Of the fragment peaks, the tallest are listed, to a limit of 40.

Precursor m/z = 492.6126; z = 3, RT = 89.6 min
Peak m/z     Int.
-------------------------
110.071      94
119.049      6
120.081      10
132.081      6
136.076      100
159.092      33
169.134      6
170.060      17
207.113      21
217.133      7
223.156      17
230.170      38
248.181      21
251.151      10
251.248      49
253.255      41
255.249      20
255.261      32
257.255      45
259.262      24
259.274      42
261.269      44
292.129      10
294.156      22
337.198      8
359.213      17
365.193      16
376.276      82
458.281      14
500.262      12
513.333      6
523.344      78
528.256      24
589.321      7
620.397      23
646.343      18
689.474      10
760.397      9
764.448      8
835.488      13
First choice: YAGVHIAGSPFK[+229.1629], firm, 99%
Modifications: a TMT 6/10/11-plex tag on K12; Elemental formula: C67[13C]4H107N16[15N]O17; Source protein: Calponin-homology (CH) domain-containing protein (MGAL_10B092334B, A0A8B6CEG0); Location: 2585-2596; Protein's organism: Mytilus galloprovincialis; Observed mass: 1474.816 Da; Order taken from the database: Y1-G3, V4-H5, G8-S9
Peak identities: 110.071 immonium H, 120.081 immonium F, 136.076 immonium Y, 207.113 a2, 223.156 internal-HI-CO, 230.170 intact tag, 251.151 internal-HI, 292.129 b3, 294.156 internal-GVH, 365.193 internal-AGVH, 376.276 y1, 500.262 a5, 523.344 y2, 528.256 b5, 620.397 y3, 764.448 y5, 835.488 y6

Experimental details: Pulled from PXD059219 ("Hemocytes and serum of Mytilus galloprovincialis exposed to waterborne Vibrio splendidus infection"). This one is from Mytilus galloprovincialis. Experimental condition: run type: fraction series; material: hemocytes; tmt mix: 5 control and 5 Vibrio splendidus infected pools; fraction: high pH fraction 6. Enzymatic digestion was performed using trypsin. The data come from LTQ Orbitrap Elite.